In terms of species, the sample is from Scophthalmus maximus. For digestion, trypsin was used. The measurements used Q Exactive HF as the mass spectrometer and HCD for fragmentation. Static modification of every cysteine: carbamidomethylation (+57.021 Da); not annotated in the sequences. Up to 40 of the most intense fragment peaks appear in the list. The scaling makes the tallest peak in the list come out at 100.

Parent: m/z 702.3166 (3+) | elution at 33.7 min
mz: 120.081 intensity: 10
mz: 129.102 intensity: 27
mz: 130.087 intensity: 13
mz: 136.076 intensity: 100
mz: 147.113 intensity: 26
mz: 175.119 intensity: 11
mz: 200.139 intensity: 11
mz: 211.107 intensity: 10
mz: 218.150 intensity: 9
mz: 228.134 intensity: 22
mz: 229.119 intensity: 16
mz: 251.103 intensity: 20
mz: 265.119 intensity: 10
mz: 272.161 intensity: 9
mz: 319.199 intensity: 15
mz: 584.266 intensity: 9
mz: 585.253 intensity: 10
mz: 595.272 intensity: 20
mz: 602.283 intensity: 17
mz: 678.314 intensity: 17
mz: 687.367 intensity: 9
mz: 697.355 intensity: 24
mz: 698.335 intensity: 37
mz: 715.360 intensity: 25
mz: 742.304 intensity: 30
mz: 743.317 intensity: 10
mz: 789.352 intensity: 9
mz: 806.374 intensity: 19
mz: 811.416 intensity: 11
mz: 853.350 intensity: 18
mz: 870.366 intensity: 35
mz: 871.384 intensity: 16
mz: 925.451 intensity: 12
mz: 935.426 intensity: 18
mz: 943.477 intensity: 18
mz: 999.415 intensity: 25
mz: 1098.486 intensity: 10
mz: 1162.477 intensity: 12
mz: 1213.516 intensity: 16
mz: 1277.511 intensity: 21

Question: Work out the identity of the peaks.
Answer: [(147.113, "y1 +K"), (218.150, "y2 +A"), (319.199, "y3 +T"), (595.272, "y5 +EM[Oxidation]"), (742.304, "y6 +M[Oxidation]"), (870.366, "y7 +Q"), (999.415, "y8 +E"), (1162.477, "y9 +Y"), (1277.511, "y10 +D"), (228.134, "b2 +LN"), (602.283, "b6"), (715.360, "b7 +L"), (943.477, "b9 +ID"), (129.102, "y1-18"), (130.087, "y1-17"), (678.314, "y6-64"), (806.374, "y7-64"), (853.350, "y7-17"), (211.107, "b2-17"), (584.266, "b6-18"), (585.253, "b6-17"), (697.355, "b7-18"), (698.335, "b7-17"), (811.416, "b8-17"), (925.451, "b9-18"), (200.139, "a2"), (687.367, "a7"), (229.119, "ID internal"), (272.161, "TGL internal"), (136.076, "immonium Y")]

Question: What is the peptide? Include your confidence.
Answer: LNTDTGLIDYEQM[Oxidation]EM[Oxidation]TAK, probability 99%

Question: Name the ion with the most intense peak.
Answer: You are looking at immonium Y at m/z 136.076, which corresponds to the immonium ion of tyrosine.

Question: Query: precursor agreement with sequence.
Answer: Compared with the calculated m/z (702.3186), the error amounts to -2.9 ppm.

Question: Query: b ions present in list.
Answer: b2, b6, b7 and b9.

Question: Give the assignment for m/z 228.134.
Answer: The annotation at m/z 228.134 is b2, which stands for the first 2 residues (LN), charge 1+.